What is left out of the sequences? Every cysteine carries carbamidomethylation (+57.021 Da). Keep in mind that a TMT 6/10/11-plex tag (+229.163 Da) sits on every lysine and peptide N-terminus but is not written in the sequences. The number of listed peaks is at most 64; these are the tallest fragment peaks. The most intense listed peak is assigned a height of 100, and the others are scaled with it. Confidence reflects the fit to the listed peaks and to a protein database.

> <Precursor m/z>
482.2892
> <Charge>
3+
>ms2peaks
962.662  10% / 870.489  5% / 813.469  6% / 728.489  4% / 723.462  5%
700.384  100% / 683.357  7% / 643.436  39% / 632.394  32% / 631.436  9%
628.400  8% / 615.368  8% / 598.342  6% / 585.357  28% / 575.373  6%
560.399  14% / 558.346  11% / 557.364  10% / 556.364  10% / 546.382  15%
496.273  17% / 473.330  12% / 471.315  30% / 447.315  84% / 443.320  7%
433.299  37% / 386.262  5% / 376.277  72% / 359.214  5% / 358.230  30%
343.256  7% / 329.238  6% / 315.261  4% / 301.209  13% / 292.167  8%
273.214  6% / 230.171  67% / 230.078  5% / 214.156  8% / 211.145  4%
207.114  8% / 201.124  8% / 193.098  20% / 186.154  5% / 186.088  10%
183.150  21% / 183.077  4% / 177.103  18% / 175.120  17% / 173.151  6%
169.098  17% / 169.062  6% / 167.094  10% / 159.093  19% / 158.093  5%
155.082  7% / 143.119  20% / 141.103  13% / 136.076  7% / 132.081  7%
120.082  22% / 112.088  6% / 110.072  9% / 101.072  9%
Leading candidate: AGLNDLGQAK [0.99]
Mods: only the fixed ones
Chemical formula: C57[13C]8H111N15[15N]2O19
Precursor error: +0.4 ppm
Bonds covered: 9 of 9
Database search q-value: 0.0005
Source protein: Chaperonin GroEL (groEL, Q0KDR7)
Location: 312-321
Residues the ladder does not order: none
Peak identities:
700.384	b5
447.315	y2
376.277	y1
230.171	whole tag
632.394	y4
471.315	b3
358.230	b2
585.357	b4
301.209	b1
558.346	y3-NH3
557.364	y3-H2O
186.088	internal-GQ
101.072	imm Q
615.368	y4-NH3
443.320	a3
683.357	b5-NH3
273.214	a1
813.469	b6
575.373	y3
158.093	internal-GQ-CO
870.489	b7
230.078	internal-ND

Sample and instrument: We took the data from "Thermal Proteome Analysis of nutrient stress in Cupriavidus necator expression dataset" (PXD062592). Sample species: Cupriavidus necator H16. Experimental condition: strain: H16; material: cells. Proteolytic enzyme: trypsin. Note that the instrument was Q Exactive. These are deconvoluted peaks, so an ion of higher charge, the precursor included, can appear at its 1+ m/z.